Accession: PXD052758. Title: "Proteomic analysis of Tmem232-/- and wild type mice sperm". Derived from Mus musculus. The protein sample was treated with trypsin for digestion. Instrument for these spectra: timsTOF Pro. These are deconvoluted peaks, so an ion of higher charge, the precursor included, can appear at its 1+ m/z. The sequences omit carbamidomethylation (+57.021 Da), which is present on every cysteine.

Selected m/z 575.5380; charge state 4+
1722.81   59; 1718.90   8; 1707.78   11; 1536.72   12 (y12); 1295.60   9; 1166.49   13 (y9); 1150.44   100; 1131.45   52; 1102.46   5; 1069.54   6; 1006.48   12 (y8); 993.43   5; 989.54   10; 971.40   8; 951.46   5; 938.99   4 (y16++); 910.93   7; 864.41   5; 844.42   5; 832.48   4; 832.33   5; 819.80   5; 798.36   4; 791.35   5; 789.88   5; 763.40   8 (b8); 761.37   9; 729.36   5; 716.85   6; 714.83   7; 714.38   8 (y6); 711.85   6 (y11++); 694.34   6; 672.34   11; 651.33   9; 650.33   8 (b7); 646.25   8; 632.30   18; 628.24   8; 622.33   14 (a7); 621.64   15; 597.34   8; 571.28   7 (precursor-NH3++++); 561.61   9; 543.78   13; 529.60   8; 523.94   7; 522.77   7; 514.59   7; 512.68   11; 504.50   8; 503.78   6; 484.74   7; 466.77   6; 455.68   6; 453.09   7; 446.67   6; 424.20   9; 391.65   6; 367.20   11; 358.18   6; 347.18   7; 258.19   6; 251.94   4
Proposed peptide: EGVHGGLINKKCYEMASHLR
P(correct): 90%
Chemical formula: C98H159N31O29S2; Monoisotopic mass: 2298.1361 Da; Precursor mass error: -5.8 ppm; Share of listed intensity explained: 14%; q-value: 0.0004; Protein: Profilin-1 (Pfn1, P62962); Species: Mus musculus; Neutral mass: 2298.123 Da; Order taken from the database: E1-H4, G5-L7, Y13-E14, M15-R20